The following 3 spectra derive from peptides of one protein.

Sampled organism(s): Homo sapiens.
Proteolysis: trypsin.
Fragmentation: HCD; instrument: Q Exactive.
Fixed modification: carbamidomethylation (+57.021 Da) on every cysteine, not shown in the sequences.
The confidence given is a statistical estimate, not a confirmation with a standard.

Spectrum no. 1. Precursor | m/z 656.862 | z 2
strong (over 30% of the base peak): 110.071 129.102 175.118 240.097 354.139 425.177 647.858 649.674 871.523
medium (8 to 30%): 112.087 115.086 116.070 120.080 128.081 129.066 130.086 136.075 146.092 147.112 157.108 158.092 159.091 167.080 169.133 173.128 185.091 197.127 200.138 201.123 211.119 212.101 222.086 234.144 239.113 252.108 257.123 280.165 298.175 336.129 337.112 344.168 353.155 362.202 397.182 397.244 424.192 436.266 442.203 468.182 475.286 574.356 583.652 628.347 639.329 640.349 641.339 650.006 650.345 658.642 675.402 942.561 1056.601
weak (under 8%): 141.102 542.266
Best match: QQNAPVTVIQSK
P(correct): 0.99
Alternative assignments: none found
Fragment annotation:
m/z 647.858: precursor-H2O(2+)
m/z 871.523: y8
m/z 354.139: b3-NH3
m/z 129.102: y1-H2O
m/z 425.177: b4-NH3
m/z 240.097: b2-NH3
m/z 298.175: int. PVT
m/z 280.165: int. PVT-H2O
m/z 675.402: y6
m/z 475.286: y4
m/z 234.144: y2
m/z 147.112: y1
m/z 1056.601: y10
m/z 239.113: b2-H2O
m/z 169.133: int. PV-CO
m/z 362.202: y3
m/z 424.192: b4-H2O
m/z 257.123: b2
m/z 201.123: int. VT
m/z 130.086: y1-NH3
m/z 197.127: int. PV
m/z 353.155: b3-H2O
m/z 397.244: int. PVTV
m/z 173.128: int. VT-CO
m/z 436.266: y8(2+)
m/z 942.561: y9
m/z 574.356: y5
m/z 442.203: b4

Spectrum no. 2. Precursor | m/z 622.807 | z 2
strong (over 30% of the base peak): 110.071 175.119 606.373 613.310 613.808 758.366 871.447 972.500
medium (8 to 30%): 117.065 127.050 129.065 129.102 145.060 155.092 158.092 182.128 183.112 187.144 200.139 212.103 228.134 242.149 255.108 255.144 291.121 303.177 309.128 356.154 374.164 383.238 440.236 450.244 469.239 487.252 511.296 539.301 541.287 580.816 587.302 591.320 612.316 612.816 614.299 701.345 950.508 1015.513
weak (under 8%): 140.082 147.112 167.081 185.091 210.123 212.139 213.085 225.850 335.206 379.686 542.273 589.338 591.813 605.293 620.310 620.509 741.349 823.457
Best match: GSQTIGNHFQR
P(correct): 0.99
Alternative assignments: none found
Fragment annotation:
m/z 758.366: y6
m/z 110.071: H immonium
m/z 613.808: precursor-H2O(2+)
m/z 972.500: y8
m/z 175.119: y1
m/z 871.447: y7
m/z 614.299: precursor-NH3(2+)
m/z 303.177: y2
m/z 356.154: b4-H2O
m/z 374.164: b4
m/z 450.244: y3
m/z 587.302: y4
m/z 127.050: b2-H2O
m/z 701.345: y5
m/z 487.252: b5
m/z 309.128: int. GNH
m/z 145.060: b2
m/z 469.239: b5-H2O
m/z 158.092: y1-NH3
m/z 255.108: b3-H2O
m/z 117.065: a2
m/z 542.273: y9-NH3(2+)
m/z 379.686: y6(2+)

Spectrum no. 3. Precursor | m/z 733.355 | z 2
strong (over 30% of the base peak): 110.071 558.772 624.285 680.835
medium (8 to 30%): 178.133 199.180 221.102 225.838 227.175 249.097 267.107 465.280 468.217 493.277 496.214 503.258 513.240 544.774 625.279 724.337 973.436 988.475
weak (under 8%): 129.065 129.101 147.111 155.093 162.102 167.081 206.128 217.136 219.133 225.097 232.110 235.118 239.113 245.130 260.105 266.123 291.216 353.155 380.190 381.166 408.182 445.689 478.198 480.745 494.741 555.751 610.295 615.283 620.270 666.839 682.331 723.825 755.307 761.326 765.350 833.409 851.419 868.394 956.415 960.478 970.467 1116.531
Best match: LIEHPSSSHQMLS
P(correct): 0.99
Alternative assignments: none found
Fragment annotation:
m/z 110.071: H immonium
m/z 558.772: b10(2+)
m/z 624.285: b11(2+)
m/z 680.835: b12(2+)
m/z 199.180: a2
m/z 267.107: int. EH
m/z 493.277: b4
m/z 973.436: y9
m/z 988.475: b9
m/z 227.175: b2
m/z 249.097: int. EH-H2O
m/z 465.280: a4
m/z 496.214: int. PSSSH
m/z 494.741: b9(2+)
m/z 833.409: b8-H2O
m/z 217.136: int. ML-CO
m/z 239.113: int. EH-CO
m/z 851.419: b8
m/z 235.118: int. HP
m/z 615.283: y5
m/z 266.123: int. HQ
m/z 970.467: b9-H2O
m/z 245.130: int. ML
m/z 1116.531: b10
m/z 260.105: int. QM
m/z 960.478: a9
m/z 555.751: y10(2+)
m/z 956.415: y9-NH3
m/z 225.097: int. SH
m/z 232.110: int. QM-CO
m/z 620.270: y11(2+)
m/z 219.133: y2
m/z 380.190: int. IEH
m/z 353.155: int. SHQ

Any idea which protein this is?
AT-rich interactive domain-containing protein 2 (ARID2, Q68CP9).